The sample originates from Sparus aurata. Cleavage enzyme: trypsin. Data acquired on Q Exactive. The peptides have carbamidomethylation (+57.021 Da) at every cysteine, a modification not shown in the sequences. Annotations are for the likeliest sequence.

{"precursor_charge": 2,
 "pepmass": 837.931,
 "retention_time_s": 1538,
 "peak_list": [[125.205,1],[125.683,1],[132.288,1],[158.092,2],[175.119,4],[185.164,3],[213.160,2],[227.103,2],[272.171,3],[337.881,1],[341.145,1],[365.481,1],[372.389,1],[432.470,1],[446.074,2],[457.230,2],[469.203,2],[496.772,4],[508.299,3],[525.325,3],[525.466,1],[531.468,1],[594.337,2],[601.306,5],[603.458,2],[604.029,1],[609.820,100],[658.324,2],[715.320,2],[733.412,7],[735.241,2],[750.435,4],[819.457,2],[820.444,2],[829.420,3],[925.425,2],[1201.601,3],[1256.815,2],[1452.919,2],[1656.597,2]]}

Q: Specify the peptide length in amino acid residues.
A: Residue count: 14.

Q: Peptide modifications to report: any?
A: No, none.

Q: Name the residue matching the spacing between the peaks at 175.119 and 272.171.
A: Measured gap 97.052 versus residue mass 97.053: a match to proline (P).

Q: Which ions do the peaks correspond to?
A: 609.820 y10++, 733.412 y6-NH3, 601.306 y10-NH3++, 496.772 y8++, 175.119 y1, 750.435 y6, 829.420 p-NH3++, 1201.601 y10-NH3, 508.299 y4-NH3, 525.325 y4, 272.171 y2, 185.164 a2, 469.203 internal PENQ, 457.230 b4, 658.324 y11-H2O++, 158.092 y1-NH3, 227.103 internal PE, 213.160 b2, 925.425 b8, 341.145 internal PEN

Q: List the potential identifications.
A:
- VLEDPENQPQPRPR 99%

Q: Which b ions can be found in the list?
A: b2, b4 and b8.

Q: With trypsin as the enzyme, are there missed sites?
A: No, none.

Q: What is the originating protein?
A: Methanethiol oxidase (SELENBP1, A0A671U4Y0), residues 351 to 364.